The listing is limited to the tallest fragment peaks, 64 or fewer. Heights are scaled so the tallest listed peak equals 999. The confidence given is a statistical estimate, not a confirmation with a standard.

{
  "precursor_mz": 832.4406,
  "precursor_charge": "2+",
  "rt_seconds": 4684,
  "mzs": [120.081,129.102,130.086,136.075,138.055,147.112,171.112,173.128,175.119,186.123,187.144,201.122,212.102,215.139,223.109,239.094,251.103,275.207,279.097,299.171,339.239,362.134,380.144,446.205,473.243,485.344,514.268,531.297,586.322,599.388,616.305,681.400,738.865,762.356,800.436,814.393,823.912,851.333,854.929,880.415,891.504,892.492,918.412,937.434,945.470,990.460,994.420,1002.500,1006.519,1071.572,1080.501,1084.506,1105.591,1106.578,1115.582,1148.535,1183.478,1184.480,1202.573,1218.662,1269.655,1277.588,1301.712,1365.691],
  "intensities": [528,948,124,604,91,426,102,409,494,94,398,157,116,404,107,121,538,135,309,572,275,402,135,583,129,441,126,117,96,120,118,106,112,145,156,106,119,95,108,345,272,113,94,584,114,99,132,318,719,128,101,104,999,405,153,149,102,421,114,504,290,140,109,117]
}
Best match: LGQM(ox)IVDYENPLKK (0.99)
Modifications: oxidation on M4
Observed mass: 1662.867 Da
Order not shown by the fragments: L1-G2, Y8-E9, P11-L12
Interpreted peaks: 147.112 -> y1+ | 275.207 -> y2+ | 485.344 -> y4+ | 599.388 -> y5+ | 891.504 -> y7+ | 1006.519 -> y8+ | 1105.591 -> y9+ | 1218.662 -> y10+ | 1365.691 -> y11+ | 171.112 -> b2+ | 299.171 -> b3+ | 446.205 -> b4+ | 129.102 -> y1-H2O+ | 130.086 -> y1-NH3+ | 1301.712 -> y11-CH4SO+ | 738.865 -> y12-NH3++ | 800.436 -> prec-CH4SO++ | 823.912 -> prec-NH3++ | 339.239 -> int PLK | 136.075 -> imm. Y

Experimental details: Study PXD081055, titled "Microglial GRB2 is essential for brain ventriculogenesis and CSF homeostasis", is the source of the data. Origin (species): Mus musculus. The study asks how loss of the adaptor protein GRB2 in microglia affects brain development and cerebrospinal fluid homeostasis. Whole brains from control (Grb2 fl/fl) mice and hydrocephalic mice with microglia-specific Grb2 deletion (Cx3cr1-Cre Grb2 fl/fl) were compared by label-free proteomics. Recorded for this sample: material: whole brain; genotype: wild type (Grb2 fl/fl control). The peptides result from digestion with trypsin. Instrument used: Q Exactive Plus. Fragmentation used: HCD.